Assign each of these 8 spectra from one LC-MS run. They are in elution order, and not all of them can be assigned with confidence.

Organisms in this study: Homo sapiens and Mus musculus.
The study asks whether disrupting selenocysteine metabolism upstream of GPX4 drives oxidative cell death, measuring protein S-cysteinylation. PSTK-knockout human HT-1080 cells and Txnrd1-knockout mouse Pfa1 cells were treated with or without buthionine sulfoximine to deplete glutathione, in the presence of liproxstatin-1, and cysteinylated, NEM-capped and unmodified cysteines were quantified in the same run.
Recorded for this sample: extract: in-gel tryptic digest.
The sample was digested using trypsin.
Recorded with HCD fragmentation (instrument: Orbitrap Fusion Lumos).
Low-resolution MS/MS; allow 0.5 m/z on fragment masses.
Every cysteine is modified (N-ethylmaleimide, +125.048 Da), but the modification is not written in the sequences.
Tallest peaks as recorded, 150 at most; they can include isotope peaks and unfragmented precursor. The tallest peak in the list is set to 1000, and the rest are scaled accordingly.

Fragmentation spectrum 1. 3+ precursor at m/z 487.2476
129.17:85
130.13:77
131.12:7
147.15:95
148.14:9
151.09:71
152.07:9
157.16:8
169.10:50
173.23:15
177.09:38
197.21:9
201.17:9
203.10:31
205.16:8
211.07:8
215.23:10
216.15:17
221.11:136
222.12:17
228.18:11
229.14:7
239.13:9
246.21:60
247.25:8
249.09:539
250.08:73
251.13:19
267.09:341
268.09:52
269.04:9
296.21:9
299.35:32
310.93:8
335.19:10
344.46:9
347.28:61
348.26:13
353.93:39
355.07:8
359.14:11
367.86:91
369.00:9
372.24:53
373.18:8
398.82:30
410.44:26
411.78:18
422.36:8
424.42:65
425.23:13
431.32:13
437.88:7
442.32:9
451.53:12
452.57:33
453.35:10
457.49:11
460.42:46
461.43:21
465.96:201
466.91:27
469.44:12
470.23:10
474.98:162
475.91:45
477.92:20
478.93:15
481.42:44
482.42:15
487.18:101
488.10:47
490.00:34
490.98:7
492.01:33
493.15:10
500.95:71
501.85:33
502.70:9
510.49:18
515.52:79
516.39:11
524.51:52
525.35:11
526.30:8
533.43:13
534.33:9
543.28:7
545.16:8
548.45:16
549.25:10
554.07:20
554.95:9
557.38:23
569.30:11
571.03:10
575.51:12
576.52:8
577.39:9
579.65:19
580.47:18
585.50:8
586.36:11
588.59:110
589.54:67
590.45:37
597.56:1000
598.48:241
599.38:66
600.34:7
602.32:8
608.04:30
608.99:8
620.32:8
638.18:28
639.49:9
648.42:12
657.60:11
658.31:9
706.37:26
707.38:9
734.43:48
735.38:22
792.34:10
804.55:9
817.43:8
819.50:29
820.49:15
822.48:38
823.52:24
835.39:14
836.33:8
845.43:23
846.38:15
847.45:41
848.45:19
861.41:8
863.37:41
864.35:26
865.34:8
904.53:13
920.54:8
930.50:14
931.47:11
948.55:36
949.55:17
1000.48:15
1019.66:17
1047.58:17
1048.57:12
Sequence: EDSQRPGAHLTVK, carrying a sodium ion in place of a proton (+21.982 Da) at an undetermined site 0.90
Neutral mass: 1458.721 Da
Identified fragments: y11^2 597.56 | b2-18 249.09 | b2 267.09 | y11-18^2 588.59 | y1 147.15 | y1-18 129.17 | y3 347.28 | y2 246.21 | y4 460.42 | b8 863.37 | y8 822.48 | y9^2 490.00 | b5 638.18 | b8 M+1 864.35 | y8 M+1 823.52 | b8-18 845.43 | b10^2 557.38 | b8-18 M+1 846.38

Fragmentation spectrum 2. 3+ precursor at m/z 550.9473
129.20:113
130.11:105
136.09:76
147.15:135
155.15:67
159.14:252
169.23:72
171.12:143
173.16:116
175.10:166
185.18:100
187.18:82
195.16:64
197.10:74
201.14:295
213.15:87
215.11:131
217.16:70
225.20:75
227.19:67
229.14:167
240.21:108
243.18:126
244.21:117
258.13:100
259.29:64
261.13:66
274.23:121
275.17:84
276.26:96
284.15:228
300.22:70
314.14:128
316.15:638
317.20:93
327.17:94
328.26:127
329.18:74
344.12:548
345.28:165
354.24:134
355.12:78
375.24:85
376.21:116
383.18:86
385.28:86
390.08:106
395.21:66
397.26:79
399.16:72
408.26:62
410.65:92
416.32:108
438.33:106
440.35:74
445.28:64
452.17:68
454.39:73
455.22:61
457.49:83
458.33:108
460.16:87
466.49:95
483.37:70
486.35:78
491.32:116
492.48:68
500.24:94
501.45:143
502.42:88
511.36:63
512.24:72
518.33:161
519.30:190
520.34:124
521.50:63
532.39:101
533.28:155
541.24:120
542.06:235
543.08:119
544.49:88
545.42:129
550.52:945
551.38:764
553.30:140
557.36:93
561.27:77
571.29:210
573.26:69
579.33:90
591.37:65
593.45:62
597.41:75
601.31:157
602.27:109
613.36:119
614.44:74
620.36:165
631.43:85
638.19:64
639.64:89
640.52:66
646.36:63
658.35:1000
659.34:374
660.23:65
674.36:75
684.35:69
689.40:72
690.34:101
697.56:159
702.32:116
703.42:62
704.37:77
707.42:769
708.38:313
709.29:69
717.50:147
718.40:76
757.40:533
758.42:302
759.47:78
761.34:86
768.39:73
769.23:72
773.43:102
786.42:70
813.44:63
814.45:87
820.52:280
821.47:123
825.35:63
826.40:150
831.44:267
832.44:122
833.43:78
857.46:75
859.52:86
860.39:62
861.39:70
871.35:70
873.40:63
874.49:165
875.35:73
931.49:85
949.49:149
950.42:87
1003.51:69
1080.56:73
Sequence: (+42.01)-SKAELMEISEDKTK 0.80
Neutral mass: 1649.820 Da
Identified fragments: y6 707.42 | y6 M+1 708.38 | y7 820.52 | b7 831.44 | b5 571.29 | y5 620.36 | y12^2 697.56 | y8 949.49 | b5-18 553.30 | y1 147.15 | y7 M+1 821.47 | b7 M+1 832.44 | y4 491.32 | b6 or b12^2 702.32 | y3 376.21 | b4 458.33 | b2-18 240.21 | b7^2 416.32 | y6-17 690.34 | b2 258.13 | y8 M+1 950.42 | y13^2 761.34 | y10^2 597.41 | y9 1080.56 | y6-18 689.40 | b6-18 684.35 | b7-18 813.44

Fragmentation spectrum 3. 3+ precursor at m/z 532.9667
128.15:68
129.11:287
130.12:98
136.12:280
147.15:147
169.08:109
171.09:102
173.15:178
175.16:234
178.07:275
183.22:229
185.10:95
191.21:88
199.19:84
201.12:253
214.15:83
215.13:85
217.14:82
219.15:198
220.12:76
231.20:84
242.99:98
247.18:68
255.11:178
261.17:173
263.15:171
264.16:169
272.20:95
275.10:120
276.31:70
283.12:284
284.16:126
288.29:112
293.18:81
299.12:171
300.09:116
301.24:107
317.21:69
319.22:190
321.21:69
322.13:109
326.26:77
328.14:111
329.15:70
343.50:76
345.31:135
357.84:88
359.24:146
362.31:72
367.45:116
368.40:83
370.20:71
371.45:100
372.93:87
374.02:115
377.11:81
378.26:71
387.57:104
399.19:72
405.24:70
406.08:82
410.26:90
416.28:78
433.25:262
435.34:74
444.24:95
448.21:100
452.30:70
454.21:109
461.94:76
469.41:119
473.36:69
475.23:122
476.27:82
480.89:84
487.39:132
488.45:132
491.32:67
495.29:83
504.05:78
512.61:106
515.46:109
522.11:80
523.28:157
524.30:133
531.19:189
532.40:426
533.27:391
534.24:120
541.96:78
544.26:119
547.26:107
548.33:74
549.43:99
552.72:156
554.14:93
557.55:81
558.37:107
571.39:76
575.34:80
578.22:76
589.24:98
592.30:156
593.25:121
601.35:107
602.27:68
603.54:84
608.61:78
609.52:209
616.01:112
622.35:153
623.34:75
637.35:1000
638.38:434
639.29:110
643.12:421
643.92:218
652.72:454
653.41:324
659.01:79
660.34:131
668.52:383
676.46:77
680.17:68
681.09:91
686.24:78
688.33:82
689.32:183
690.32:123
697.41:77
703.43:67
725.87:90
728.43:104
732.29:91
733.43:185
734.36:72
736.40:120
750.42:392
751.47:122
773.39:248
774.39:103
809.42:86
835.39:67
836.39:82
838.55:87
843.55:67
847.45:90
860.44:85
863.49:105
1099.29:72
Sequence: (+26.02)-TRPAANPIQFTLNK 0.80
Neutral mass: 1595.878 Da
Identified fragments: b6 637.35 | b6 M+1 638.38 | y6 750.42 | y2 261.17 | b5 523.28 | y5 622.35 | y1 147.15 | b9^2 488.45 | y4 475.23 | y6 M+1 751.47 | y7 863.49 | b13^2 725.87 | b8 847.45 | y8^2 480.89 | y5 M+1 623.34 | b4 452.30 | b1 128.15

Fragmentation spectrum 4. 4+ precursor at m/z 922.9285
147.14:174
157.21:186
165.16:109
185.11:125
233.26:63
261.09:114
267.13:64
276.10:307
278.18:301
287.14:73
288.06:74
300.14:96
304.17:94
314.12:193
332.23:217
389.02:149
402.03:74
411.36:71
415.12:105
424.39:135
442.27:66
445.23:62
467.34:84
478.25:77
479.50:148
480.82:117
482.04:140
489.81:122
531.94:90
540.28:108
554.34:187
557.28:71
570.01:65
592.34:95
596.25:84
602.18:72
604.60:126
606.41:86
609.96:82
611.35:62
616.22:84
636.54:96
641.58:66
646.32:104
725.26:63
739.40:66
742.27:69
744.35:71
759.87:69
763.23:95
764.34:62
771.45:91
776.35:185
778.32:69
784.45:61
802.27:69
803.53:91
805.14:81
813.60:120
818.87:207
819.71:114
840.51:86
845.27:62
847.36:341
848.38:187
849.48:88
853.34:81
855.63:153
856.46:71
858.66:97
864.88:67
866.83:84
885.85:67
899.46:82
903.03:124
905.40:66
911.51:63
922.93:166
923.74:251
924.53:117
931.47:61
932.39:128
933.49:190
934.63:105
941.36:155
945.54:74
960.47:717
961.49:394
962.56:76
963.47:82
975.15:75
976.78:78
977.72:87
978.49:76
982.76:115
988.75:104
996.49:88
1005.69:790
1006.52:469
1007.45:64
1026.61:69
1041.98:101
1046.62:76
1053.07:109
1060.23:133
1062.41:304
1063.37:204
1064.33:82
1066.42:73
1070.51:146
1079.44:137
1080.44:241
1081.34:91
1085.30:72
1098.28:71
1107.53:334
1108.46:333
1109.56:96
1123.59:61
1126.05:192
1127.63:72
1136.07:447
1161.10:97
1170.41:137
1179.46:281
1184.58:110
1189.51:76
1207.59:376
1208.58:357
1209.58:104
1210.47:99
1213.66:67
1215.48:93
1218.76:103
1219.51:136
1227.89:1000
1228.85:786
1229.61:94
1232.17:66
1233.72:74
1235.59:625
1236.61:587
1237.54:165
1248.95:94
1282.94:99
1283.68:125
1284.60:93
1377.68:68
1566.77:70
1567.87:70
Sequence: FRCPEALFQPSFLGM(+15.99)ESCGIHETTFNSIMK via the M+2 peak 0.98
Theoretical neutral mass: 3685.6714 Da | Neutral mass: 3687.685 Da (M+2 peak) | Stretches of unproven order: F1-R2, C3-Q9, P10-M15, G19-I20, S27-I28
Identified fragments: y21^2 1235.59 | y10 1207.59 | y10 M+1 1208.58 | y14^2 847.36 | a2 276.10 | y2 278.18 | b15^2 933.49 | y1 147.14 | y8 941.36 | y9 1070.51 | y2-17 261.09 | y5 592.34 | b2 304.17 | y13^2 803.53 | y7 840.51 | y4 478.25 | b2-17 287.14 | y12 1377.68 | y6 739.40 | y15^2 911.51 | b4-18 611.35

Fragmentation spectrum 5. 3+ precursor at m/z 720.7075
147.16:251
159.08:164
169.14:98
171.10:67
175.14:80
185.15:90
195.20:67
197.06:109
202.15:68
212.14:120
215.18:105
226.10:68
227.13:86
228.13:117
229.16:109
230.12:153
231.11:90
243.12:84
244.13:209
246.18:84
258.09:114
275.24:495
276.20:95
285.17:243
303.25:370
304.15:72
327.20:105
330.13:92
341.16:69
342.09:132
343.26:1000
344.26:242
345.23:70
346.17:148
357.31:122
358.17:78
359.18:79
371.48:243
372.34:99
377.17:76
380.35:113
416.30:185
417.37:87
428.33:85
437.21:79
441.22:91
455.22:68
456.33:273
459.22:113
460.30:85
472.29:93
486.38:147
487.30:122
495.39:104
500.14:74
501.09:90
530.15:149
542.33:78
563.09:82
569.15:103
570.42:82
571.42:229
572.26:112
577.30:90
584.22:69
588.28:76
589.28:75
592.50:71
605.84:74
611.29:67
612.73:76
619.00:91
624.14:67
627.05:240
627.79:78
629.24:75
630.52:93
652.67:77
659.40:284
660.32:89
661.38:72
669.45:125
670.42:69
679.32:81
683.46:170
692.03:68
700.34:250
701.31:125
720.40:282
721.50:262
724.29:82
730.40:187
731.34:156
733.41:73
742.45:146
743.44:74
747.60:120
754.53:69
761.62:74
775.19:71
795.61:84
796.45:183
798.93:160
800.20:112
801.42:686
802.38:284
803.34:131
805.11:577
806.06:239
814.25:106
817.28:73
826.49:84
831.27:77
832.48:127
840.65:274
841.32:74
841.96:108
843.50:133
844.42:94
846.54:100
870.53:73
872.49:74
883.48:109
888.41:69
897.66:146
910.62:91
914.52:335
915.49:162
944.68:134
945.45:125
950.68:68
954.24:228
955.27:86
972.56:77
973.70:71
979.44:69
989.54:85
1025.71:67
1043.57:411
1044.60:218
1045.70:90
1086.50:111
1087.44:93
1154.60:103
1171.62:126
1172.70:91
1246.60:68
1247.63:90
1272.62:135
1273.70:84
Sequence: (+42.01)-LFLNETQTQEITEDIPVK 0.85
Theoretical neutral mass: 2159.0998 Da | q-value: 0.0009 | Protein match: Isoleucine--tRNA ligase, cytoplasmic (IARS1, P41252) | Position in protein: 1227-1244 | Neutral mass: 2159.101 Da | Stretches of unproven order: L1-F2, N4-E5, T6-Q7
Identified fragments: y3 343.26 | y7 801.42 | a2 275.24 | y9 1043.57 | b2 303.25 | y8 914.52 | b5 659.40 | y7 M+1 802.38 | y4 456.33 | y1 147.16 | y6 700.34 | b2-18 285.17 | y5 571.42 | y9 M+1 1044.60 | b3 416.30 | y8 M+1 915.49 | y11 1272.62 | y10 1171.62 | y6 M+1 701.31 | y5 M+1 572.26 | y10 M+1 1172.70 | b5 M+1 660.32 | b8 989.54 | y2 246.18 | y11 M+1 1273.70 | b13^2 795.61 | b8-17 972.56 | b7-18 870.53 | b7 888.41 | b10 1246.60

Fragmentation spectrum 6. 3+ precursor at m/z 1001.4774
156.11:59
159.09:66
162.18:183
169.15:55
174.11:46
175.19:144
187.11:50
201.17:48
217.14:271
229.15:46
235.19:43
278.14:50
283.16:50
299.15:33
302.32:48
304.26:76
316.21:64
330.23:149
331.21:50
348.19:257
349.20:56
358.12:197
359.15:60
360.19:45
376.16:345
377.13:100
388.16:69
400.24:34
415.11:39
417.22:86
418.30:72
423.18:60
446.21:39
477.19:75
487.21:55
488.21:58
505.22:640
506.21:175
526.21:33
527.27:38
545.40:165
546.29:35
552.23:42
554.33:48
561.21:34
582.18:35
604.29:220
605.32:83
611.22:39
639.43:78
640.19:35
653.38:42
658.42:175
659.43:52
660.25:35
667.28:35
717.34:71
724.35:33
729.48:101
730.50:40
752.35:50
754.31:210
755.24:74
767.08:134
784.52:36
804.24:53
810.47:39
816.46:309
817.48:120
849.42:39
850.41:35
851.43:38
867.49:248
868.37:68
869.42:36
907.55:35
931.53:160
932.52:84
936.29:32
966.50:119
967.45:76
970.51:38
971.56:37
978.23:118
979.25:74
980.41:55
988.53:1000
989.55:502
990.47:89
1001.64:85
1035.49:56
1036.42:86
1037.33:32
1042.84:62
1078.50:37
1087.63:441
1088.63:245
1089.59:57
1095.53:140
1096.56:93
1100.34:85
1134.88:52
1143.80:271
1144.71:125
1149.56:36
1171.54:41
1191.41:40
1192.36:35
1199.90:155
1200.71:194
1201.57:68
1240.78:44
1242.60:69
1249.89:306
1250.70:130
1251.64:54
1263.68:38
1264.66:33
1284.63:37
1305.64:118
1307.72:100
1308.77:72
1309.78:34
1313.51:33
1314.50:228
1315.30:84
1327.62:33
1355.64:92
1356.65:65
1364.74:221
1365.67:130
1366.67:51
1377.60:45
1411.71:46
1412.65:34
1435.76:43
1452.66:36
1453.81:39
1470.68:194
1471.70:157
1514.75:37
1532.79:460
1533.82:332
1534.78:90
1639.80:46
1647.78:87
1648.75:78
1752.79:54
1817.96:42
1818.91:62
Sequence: (+42.01)-FWEVISDEHGIDPAGGYVGDSALQLER 0.70
Neutral mass: 3001.410 Da
Identified fragments: y9 988.53 | b3 505.22 | y9 M+1 989.55 | y15 1532.79 | y10 1087.63 | b2 376.16 | y15 M+1 1533.82 | y7 816.46 | y24^2 1249.89 | y22^2 1143.80 | a2 348.19 | y10 M+1 1088.63 | y25^2 1314.50 | y13 1364.74 | b4 604.29 | b2-18 358.12 | b12 1470.68 | a1 162.18 | b3 M+1 506.21 | y5 658.42 | y4 545.40 | y8 931.53 | b12 M+1 1471.70 | y23^2 1199.90 | y1 175.19 | y15^2 767.08 | y11 1250.70 | y13 M+1 1365.67 | y7 M+1 817.48 | y19^2 978.23 | y6 729.48 | b2 M+1 377.13 | y12 1307.72 | b11 1355.64 | y16 1647.78 | y3 417.22 | b19^2 1036.42 | y21^2 1100.34 | y8 M+1 932.52 | b4 M+1 605.32 | y16 M+1 1648.75 | y2 304.26 | a3 477.19 | y12 M+1 1308.77 | b5 717.34 | b10 1242.60 | W immonium 159.09 | b11 M+1 1356.65 | b2-18 M+1 359.15 | b3-18 487.21 | b16 1752.79 | y11 M+1 1251.64 | y5 M+1 659.43 | y14 1435.76 | y18 1817.96 | y6 M+1 730.50 | b12-18 M+1 1453.81 | y4-18 527.27 | y9-18 970.51 | b13^2 784.52 | b12-18 1452.66 | y4 M+1 546.29 | y3-17 400.24

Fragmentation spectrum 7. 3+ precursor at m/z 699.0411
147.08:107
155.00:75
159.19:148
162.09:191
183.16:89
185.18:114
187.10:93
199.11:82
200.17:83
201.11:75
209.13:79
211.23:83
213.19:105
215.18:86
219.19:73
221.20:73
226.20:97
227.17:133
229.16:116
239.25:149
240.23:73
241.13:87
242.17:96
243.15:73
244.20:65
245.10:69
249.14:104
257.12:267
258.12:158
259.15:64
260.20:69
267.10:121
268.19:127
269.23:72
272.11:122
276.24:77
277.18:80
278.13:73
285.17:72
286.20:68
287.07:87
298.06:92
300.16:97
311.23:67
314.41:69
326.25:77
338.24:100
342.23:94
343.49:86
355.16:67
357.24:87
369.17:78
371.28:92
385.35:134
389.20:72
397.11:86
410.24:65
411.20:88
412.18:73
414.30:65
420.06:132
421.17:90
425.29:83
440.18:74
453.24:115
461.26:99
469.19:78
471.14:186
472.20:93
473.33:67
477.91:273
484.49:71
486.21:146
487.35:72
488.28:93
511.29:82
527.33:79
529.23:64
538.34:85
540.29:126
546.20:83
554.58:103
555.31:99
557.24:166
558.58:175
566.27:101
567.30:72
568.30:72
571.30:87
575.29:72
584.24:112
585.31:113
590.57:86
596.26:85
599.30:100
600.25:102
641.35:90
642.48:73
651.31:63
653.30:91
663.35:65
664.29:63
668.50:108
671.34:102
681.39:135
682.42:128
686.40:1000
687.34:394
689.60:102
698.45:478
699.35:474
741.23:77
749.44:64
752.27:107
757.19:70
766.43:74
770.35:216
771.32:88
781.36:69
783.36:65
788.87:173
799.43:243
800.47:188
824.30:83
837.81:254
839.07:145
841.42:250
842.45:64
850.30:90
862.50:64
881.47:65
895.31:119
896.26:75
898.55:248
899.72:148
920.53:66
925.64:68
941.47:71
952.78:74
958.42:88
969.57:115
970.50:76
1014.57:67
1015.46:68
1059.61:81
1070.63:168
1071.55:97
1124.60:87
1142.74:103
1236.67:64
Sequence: (+42.01)-EIADLGEALATAVIPQWQK 0.60
Neutral mass: 2094.101 Da
Identified fragments: y5 686.40 | y5 M+1 687.34 | b9^2 477.91 | b8 841.42 | y7 898.55 | y6 799.43 | b7 770.35 | b4 471.14 | y9 1070.63 | y7 M+1 899.72 | W immonium 159.19 | y8 969.57 | b4-18 453.24 | b5 584.24 | y1 147.08 | b5-18 566.27 | b12^2 599.30 | y3 461.26 | y9 M+1 1071.55 | b6 641.35 | b7 M+1 771.32 | y10^2 or y4-18 571.30 | y8 M+1 970.50 | b2 285.17 | y7-17 881.47 | b8 M+1 842.45

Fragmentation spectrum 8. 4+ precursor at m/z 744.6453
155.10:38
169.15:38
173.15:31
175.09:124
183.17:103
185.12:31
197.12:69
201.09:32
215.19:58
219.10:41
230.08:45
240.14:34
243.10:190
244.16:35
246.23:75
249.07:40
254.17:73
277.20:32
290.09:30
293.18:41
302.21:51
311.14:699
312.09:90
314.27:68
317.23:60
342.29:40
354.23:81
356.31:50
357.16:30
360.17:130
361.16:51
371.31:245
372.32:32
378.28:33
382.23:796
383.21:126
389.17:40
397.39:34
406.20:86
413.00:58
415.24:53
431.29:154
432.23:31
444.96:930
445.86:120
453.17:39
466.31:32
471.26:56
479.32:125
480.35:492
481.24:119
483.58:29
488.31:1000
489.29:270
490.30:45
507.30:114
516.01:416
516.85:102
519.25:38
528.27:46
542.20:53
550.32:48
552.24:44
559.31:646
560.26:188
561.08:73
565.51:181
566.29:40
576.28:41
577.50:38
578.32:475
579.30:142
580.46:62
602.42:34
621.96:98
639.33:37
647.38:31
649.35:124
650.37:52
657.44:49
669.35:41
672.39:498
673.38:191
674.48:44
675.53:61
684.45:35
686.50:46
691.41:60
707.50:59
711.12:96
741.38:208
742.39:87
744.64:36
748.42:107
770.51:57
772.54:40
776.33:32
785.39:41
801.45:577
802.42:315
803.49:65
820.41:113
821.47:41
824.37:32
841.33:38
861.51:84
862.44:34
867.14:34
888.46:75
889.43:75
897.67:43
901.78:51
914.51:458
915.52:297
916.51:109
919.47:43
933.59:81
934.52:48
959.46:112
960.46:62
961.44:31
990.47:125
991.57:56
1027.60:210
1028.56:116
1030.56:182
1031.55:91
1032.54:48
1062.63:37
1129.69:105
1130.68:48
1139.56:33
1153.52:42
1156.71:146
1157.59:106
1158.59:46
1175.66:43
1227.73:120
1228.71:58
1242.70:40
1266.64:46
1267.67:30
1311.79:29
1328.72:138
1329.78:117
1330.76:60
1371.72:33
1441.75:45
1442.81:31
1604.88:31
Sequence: (+26.02)-VGAGAPVYM(+15.99)AAVLEYLTAEILELAGNAAR 0.85
Theoretical neutral mass: 2974.5474 Da | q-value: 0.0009 | Neutral mass: 2974.552 Da | Stretches of unproven order: V1-G2
Identified fragments: y5 488.31 | b9^2 444.96 | b5 382.23 | b4 311.14 | y6 559.31 | y8 801.45 | y7 672.39 | b10^2 480.35 | b7 578.32 | y9 914.51 | b11^2 516.01 | y8 M+1 802.42 | y9 M+1 915.52 | y5 M+1 489.29 | b8^2 371.31 | y10 1027.60 | b8 741.38 | y7 M+1 673.38 | y6 M+1 560.26 | b11 1030.56 | b12^2 565.51 | y4 431.29 | y11 1156.71 | b7 M+1 579.30 | y13 1328.72 | b5 M+1 383.21 | b6 479.32 | y1 175.09 | y12 1227.73 | y13 M+1 1329.78 | y10 M+1 1028.56 | b10 959.46 | y11 M+1 1157.59 | b12 1129.69 | b2 183.17 | b13^2 621.96 | b8 M+1 742.39 | a5 354.23 | y2 246.23 | b9 888.46 | b3 254.17 | b10 M+1 960.46 | y3 317.23 | y12 M+1 1228.71 | y5-17 471.26 | b12 M+1 1130.68 | y14 1441.75 | b4-18 293.18 | b13 1242.70 | a2 155.10 | b14 1371.72 | y4 M+1 432.23 | y15 1604.88 | y14 M+1 1442.81